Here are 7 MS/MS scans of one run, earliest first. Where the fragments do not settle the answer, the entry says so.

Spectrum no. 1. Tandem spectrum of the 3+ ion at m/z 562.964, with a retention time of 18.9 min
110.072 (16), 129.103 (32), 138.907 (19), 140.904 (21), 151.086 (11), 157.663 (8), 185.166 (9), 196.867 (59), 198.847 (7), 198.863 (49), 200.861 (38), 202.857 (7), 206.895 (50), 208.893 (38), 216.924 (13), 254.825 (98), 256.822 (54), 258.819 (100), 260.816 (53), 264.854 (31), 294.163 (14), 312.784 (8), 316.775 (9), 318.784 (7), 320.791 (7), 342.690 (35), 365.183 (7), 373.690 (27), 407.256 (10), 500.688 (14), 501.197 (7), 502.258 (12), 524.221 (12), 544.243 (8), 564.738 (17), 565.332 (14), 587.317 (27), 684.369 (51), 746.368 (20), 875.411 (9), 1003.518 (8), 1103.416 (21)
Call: RLHSHDEKPPVSER - fairly high, 90%
Explained peaks: y5 587.32, y5^2 294.16, y6 684.37, y6^2 342.69, b3 407.26, b6 746.37, b6^2 373.69, b7 875.41, b8 1003.52, b8^2 502.26, immonium H 110.07

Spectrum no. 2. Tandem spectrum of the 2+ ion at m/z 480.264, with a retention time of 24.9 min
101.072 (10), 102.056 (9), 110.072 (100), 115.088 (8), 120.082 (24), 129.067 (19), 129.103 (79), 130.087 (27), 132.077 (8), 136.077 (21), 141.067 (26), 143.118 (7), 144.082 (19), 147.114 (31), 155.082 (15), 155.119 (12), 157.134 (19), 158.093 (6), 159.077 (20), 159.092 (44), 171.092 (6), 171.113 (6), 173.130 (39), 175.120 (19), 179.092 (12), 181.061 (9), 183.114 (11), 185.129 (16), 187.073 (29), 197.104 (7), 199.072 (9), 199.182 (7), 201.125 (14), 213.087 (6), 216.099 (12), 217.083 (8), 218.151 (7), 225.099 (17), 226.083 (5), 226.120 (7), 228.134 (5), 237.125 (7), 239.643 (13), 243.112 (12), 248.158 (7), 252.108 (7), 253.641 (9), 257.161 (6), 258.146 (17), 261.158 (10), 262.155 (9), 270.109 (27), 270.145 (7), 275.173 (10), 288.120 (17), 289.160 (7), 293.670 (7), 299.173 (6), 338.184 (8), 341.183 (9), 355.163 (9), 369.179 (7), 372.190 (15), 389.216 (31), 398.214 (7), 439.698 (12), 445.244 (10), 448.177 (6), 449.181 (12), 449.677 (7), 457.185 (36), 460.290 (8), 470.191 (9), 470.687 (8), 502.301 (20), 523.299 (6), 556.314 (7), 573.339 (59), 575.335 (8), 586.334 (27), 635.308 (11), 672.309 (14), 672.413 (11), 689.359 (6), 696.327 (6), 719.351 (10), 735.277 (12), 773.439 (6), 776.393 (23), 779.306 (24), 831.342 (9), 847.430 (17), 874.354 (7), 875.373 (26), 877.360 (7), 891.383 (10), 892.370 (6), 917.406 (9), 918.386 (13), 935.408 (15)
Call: ADTVAINQK - high, 99%
Explained peaks: y1 147.11, y2 275.17, y3 389.22, y4 502.30, y5 573.34, y6 672.41, b2 187.07, b3 288.12, y1-H2O 129.10, y1-NH3 130.09, y2-H2O 257.16, y2-NH3 258.15, y3-NH3 372.19, y5-NH3 556.31, b3-H2O 270.11, b4-H2O 369.18, a2 159.08, int AIN 299.17, immonium Q 101.07

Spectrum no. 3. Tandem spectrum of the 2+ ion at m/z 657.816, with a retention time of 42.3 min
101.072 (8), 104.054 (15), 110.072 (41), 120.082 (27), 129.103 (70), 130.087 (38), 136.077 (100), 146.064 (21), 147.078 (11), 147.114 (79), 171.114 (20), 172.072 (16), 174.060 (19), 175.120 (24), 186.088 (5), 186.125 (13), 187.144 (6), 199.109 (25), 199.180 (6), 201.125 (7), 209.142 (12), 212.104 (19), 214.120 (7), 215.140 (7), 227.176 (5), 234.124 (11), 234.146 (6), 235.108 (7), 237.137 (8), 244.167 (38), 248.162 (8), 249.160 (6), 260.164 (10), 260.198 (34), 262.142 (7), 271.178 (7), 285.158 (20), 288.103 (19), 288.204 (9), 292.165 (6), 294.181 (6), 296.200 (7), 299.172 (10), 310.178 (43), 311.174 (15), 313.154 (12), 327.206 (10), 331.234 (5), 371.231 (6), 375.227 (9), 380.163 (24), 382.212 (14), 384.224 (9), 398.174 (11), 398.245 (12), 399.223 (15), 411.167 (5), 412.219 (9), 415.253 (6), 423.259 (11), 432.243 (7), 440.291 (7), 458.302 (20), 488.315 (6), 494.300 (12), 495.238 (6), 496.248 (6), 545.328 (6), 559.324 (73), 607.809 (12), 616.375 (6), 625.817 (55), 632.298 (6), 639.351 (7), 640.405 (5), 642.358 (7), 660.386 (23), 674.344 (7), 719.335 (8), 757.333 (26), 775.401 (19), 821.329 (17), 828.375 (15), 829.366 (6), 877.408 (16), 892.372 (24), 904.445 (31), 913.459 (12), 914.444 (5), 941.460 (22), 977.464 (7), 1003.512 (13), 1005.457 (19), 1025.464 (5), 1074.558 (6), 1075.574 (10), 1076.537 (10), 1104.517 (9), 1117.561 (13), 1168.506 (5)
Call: RMEM[Oxidation]AADALYK - low, 60% / RM[Oxidation]EMAADALYK - very low, 30%
Explained peaks (best match): y1 147.11, y2 310.18, y3 423.26, y4 494.30, b7 821.33, b7^2 411.17, b8 892.37, b9 1005.46, b10 1168.51, y1-H2O 129.10, y1-NH3 130.09, y2-H2O 292.17, b7-CH4SO 757.33, b8-CH4SO 828.38, b9-CH4SO 941.46, b10-CH4SO 1104.52, a9 977.46, p-CH4SO^2 625.82, immonium M 104.05, immonium Y 136.08
Likely also present: TPNVETDPTSVR [z=2] - y1 175.12, b2 199.11, b3 313.15, b4 412.22, y5 559.32, y7 775.40, y8 904.45, y9 1003.51, y10 1117.56

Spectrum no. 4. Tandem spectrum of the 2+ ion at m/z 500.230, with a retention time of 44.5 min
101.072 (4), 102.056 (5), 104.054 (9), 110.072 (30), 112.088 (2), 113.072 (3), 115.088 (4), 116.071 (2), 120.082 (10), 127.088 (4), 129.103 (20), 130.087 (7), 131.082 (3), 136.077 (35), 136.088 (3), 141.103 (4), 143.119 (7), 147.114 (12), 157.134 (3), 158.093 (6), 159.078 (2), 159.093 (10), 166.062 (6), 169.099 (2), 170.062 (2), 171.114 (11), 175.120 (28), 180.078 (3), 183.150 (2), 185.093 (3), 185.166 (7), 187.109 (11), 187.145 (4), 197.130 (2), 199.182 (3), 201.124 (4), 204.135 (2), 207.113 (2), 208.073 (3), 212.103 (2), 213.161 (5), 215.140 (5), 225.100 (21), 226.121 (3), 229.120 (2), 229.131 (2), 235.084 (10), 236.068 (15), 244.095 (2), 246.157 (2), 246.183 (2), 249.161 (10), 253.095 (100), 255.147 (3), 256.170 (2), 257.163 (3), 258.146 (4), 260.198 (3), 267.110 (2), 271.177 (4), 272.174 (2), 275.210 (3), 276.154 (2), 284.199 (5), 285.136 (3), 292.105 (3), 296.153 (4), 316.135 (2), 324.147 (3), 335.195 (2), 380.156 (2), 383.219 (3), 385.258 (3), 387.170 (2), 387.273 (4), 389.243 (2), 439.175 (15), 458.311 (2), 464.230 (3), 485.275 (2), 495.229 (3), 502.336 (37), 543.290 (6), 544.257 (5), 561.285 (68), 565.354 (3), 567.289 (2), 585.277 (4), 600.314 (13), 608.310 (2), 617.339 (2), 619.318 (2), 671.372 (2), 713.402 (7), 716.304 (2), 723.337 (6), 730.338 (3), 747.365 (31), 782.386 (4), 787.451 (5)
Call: DHWPSMAR - high, 98%
Explained peaks: y1 175.12, y2 246.16, y4 464.23, y5 561.29, y6 747.37, b2 253.10, b3 439.18, y1-NH3 158.09, y2-NH3 229.13, y5-NH3 544.26, y6-NH3 730.34, b2-H2O 235.08, a2 225.10, int PS 185.09, int HW-CO 296.15, int PSM 316.14, int HW 324.15, int PSMA 387.17, immonium M 104.05, immonium H 110.07, immonium R-NH3 112.09, immonium W 159.09

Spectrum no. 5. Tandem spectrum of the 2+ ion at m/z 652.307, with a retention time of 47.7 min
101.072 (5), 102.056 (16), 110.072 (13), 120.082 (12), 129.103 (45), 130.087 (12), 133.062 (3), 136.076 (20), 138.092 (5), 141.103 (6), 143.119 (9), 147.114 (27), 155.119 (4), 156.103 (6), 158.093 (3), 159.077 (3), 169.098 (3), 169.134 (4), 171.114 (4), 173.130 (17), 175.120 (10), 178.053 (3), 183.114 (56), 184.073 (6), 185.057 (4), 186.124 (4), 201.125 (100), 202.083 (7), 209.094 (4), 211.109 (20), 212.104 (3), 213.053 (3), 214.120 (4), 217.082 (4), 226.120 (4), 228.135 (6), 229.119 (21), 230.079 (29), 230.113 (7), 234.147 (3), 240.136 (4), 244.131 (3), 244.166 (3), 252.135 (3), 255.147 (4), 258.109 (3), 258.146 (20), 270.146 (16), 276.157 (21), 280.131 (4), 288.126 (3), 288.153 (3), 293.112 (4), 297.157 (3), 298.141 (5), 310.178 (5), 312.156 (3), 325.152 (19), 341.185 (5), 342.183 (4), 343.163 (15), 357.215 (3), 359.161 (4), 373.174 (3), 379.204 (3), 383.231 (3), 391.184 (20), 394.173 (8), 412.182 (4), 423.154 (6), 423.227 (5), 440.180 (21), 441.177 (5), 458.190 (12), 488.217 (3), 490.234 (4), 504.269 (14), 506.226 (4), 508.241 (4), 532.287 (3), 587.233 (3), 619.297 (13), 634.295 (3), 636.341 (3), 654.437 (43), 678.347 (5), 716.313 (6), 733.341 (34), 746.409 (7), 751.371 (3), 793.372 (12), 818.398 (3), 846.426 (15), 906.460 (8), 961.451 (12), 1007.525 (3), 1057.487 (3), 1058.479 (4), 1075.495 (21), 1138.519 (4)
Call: EVNDINDLDEK - high, 99%
Explained peaks: y1 147.11, y2 276.16, y3 391.18, y4 504.27, y5 619.30, y6 733.34, y7 846.43, y8 961.45, y9 1075.50, b2 229.12, b3 343.16, b4 458.19, y1-H2O 129.10, y1-NH3 130.09, y2-H2O 258.15, y3-H2O 373.17, y6-NH3 716.31, y9-H2O 1057.49, b2-H2O 211.11, b3-H2O 325.15, b4-H2O 440.18, a1 102.06, a2 201.13, int VN-CO 186.12, int ND-CO 202.08, int VN 214.12, int IN 228.14, int ND 230.08

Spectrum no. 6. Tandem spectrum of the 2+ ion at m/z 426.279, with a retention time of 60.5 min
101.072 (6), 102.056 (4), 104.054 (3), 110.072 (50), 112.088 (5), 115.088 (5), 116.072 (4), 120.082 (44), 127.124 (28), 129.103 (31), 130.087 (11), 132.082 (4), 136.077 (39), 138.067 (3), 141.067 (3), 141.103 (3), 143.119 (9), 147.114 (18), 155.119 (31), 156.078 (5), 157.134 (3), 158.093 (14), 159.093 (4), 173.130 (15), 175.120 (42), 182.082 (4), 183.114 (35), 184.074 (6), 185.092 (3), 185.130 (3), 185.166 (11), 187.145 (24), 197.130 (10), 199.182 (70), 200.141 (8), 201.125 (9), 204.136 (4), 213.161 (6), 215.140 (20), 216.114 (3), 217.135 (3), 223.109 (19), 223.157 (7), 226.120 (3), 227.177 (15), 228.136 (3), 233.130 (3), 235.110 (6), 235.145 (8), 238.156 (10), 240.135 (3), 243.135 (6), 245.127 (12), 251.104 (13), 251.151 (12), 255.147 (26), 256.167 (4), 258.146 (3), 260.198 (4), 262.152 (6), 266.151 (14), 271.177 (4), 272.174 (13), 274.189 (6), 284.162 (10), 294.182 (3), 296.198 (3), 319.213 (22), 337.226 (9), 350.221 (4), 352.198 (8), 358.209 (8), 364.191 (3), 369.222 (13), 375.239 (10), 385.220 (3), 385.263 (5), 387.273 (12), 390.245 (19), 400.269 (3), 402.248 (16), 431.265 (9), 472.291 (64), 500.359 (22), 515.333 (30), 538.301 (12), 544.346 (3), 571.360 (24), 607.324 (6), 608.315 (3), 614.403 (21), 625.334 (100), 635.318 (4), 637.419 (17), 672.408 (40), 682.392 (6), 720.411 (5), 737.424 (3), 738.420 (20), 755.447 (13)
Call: LHTIVLR - medium, 80%
Explained peaks: y1 175.12, y3 387.27, y4 500.36, b2 251.15, b3 352.20, y1-NH3 158.09, y2-NH3 271.18, a2 223.16, immonium H 110.07, immonium R-NH3 112.09
Likely also present: LLSYLSR [z=2] - b2 227.18, y2 262.15, y3 375.24, y4 538.30, y5 625.33, y6 738.42

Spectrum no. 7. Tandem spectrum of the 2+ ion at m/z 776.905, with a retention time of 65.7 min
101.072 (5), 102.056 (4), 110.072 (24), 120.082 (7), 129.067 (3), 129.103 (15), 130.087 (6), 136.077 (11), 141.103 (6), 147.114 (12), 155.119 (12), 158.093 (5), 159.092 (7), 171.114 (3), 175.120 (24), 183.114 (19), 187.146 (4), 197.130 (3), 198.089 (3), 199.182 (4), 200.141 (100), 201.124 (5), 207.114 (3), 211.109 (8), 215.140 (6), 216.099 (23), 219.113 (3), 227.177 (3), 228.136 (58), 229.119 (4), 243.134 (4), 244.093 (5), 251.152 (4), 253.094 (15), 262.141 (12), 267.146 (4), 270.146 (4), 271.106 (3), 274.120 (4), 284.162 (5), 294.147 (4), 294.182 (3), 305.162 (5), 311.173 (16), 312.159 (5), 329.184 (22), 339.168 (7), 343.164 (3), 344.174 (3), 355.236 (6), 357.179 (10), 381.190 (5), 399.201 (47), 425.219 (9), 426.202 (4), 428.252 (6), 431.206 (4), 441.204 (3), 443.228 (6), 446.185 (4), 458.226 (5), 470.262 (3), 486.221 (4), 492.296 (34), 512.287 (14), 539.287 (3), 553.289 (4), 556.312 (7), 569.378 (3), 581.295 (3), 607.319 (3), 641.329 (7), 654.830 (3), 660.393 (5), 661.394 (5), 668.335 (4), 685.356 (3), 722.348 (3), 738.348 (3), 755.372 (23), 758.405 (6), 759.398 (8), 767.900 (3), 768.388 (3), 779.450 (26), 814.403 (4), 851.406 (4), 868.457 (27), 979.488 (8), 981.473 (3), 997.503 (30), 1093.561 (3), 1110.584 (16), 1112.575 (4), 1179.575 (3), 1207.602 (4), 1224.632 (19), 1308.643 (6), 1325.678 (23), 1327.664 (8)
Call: NLTNLEINEIHDK - high, 99%
Explained peaks: y1 147.11, y2 262.14, y3 399.20, y4 512.29, y5 641.33, y6 755.37, y7 868.46, y8 997.50, y9 1110.58, y10 1224.63, y11 1325.68, b2 228.14, b3 329.18, b4 443.23, b5 556.31, b6 685.36, y1-H2O 129.10, y1-NH3 130.09, y3-H2O 381.19, y6-NH3 738.35, y8-H2O 979.49, y9-NH3 1093.56, y10-NH3 1207.60, y11-NH3 1308.64, y11-NH3^2 654.83, b2-NH3 211.11, b3-H2O 311.17, b3-NH3 312.16, b4-H2O 425.22, b4-NH3 426.20, b5-NH3 539.29, b6-NH3 668.34, a2 200.14, p-H2O^2 767.90, p-NH3^2 768.39, int LT-CO 187.15, int LT-H2O 197.13, int TN-H2O 198.09, int LT 215.14, int TN 216.10, int LE 243.13, int NE 244.09, int IH 251.15, int HD 253.09, int NLE-H2O 339.17, int NLE 357.18, int TNLE 458.23, int NLEI 470.26, int EINE 486.22, immonium E 102.06, immonium H 110.07

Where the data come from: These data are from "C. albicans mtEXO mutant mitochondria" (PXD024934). Derived from Candida albicans. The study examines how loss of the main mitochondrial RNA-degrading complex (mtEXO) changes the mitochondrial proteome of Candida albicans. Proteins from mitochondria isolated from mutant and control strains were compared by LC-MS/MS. Recorded for this sample: material: isolated mitochondria; extract: FASP trypsin digest. Proteins were proteolysed with trypsin. Fragmentation by HCD; spectra measured on LTQ Orbitrap Elite.